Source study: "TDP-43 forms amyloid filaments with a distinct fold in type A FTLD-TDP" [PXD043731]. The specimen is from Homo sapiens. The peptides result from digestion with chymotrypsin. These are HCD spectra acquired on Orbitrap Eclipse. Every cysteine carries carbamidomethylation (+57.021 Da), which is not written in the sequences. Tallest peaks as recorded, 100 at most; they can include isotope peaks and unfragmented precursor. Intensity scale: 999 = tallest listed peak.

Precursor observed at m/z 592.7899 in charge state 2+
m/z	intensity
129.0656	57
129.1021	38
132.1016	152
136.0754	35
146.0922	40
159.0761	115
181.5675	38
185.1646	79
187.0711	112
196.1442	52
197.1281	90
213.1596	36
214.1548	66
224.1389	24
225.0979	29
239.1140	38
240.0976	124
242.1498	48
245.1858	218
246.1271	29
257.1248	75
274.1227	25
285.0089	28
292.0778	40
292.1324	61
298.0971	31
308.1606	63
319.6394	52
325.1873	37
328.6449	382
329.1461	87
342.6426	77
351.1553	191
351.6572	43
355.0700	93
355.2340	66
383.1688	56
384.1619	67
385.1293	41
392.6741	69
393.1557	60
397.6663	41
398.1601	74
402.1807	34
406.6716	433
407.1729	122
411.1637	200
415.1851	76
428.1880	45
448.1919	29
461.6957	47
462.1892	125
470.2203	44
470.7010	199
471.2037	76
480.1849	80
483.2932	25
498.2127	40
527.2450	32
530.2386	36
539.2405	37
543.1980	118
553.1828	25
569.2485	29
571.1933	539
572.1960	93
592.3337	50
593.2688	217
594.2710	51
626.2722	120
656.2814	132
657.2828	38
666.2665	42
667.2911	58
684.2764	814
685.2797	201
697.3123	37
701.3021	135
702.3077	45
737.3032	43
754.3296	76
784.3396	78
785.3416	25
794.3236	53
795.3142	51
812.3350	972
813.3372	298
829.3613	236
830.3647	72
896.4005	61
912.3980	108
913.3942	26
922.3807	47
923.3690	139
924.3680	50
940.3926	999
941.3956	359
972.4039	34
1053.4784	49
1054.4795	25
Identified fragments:
132.10	y1
159.08	a2
187.07	b2
214.15	internal IQ-28
225.10	internal SH
242.15	internal IQ
245.19	y2
246.13	internal CI-28
257.12	internal QQ
274.12	internal CI
298.10	internal HC
342.64	b6(2+)
355.23	y3-18
383.17	a4
385.13	internal SHC
393.16	b4-18
397.67	b7-18(2+)
398.16	b7-17(2+)
402.18	internal CIQ
406.67	b7(2+)
407.17	b7(2+) isotope
411.16	b4
461.70	b8-18(2+)
462.19	b8-17(2+)
470.70	b8(2+)
471.20	b8(2+) isotope
483.29	y4-18
498.21	internal SHCI
527.25	b9(2+)
530.24	internal CIQQ
539.24	internal HCIQ
543.20	a5
553.18	b5-18
571.19	b5
572.20	b5 isotope
656.28	a6
657.28	a6 isotope
666.27	b6-18
684.28	b6
685.28	b6 isotope
784.34	a7
785.34	a7 isotope
794.32	b7-18
795.31	b7-17
812.34	b7
813.34	b7 isotope
912.40	a8
913.39	a8 isotope
922.38	b8-18
923.37	b8-17
924.37	b8-17 isotope
940.39	b8
941.40	b8 isotope
1053.48	b9
1054.48	b9 isotope
Match: DASHCIQQIL
ID confidence: near certain, 99%
Share of listed intensity explained: 70%
Residues whose order the peaks leave open: D1-A2, S3-H4